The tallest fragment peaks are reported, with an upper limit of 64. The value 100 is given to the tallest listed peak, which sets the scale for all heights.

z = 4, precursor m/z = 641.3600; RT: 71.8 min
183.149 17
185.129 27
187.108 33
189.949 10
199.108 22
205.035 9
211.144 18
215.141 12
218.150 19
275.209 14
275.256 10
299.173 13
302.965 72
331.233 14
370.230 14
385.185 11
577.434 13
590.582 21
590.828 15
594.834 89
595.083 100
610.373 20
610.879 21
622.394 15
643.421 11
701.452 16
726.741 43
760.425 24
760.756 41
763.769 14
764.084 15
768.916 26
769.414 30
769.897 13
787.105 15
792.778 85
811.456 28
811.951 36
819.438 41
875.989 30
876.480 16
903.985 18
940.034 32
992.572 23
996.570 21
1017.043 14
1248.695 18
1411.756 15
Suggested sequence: SVPTWLKLTSDDVKEQIYKLAK (confidence 0.99)
Formula: C118H192N28O35
Precursor mass error: +0.2 ppm
Backbone bonds with an ion: 13 of 21
From protein: Small ribosomal subunit protein uS15 (RPS13, P62277)
Position in protein: 21-42
Precursor neutral mass: 2561.411 Da
Peak labels: 595.083 -> y20⁴⁺ 13C, 594.834 -> y20⁴⁺, 792.778 -> y20³⁺, 726.741 -> y18³⁺, 760.756 -> y19³⁺ 13C, 819.438 -> y14²⁺, 187.108 -> b2, 940.034 -> y16²⁺, 875.989 -> y15²⁺, 769.414 -> y13²⁺ 13C, 768.916 -> y13²⁺, 760.425 -> y19³⁺, 992.572 -> y8, 610.879 -> y10²⁺ 13C, 996.570 -> y17²⁺, 610.373 -> y10²⁺, 218.150 -> y2, 622.394 -> y5, 331.233 -> y3, 385.185 -> int PTW

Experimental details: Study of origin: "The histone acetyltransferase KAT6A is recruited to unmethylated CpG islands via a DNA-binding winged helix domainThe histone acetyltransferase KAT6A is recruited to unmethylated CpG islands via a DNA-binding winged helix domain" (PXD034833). Sample: Homo sapiens. Sample conditions: strain: HEK293; material: cells; extract: FLAG immunoprecipitation. The protease here was trypsin. Peptides were fragmented with HCD and the spectra were recorded on Q Exactive HF.